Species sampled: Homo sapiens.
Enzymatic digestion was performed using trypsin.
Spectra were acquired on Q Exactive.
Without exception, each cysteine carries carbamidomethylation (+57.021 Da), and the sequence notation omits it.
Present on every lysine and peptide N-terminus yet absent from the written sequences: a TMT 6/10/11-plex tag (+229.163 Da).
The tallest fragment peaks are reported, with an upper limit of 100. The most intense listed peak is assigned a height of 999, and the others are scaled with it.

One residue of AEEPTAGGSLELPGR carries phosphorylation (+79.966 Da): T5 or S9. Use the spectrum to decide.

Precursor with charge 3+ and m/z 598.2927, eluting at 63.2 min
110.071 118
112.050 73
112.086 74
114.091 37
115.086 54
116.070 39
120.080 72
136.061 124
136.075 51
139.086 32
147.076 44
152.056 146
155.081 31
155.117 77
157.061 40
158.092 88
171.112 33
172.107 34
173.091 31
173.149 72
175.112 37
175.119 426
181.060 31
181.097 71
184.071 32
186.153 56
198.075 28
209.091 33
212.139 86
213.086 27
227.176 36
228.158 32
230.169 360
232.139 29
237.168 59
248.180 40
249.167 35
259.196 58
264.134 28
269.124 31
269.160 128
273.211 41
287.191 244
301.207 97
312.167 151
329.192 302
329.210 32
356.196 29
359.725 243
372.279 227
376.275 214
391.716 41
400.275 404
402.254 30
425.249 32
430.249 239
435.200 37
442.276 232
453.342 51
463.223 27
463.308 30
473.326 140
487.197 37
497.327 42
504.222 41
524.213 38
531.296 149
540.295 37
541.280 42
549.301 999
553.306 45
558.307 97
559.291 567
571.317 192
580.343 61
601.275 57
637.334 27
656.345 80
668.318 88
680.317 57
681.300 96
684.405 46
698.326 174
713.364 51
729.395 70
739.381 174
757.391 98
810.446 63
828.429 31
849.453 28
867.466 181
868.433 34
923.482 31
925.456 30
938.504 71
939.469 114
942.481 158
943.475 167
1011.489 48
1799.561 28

S9 accounts for b5 at 757.391 and b6 at 828.429, which T5 cannot do. The modification is on S9: AEEPTAGGS[Phospho]LELPGR.

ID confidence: confident, 99%
Annotation: 175.119 (y1 +R) | 232.139 (y2 +G) | 329.192 (y3 +P) | 442.276 (y4 +L) | 571.317 (y5 +E) | 684.405 (y6 +L) | 301.207 (b1 +A) | 430.249 (b2 +E) | 559.291 (b3 +E) | 656.345 (b4 +P) | 757.391 (b5 +T) | 828.429 (b6 +A) | 158.092 (y1-NH3) | 312.167 (y3-NH3) | 425.249 (y4-NH3) | 553.306 (y5-H2O) | 810.446 (y8-H3PO4) | 867.466 (y9-H3PO4) | 938.504 (y10-H3PO4) | 541.280 (b3-H2O) | 739.381 (b5-H2O) | 1011.489 (b9-H3PO4) | 273.211 (a1) | 402.254 (a2) | 531.296 (a3) | 729.395 (a5) | 112.086 (R-NH3 immonium) | 230.169 (tag ion)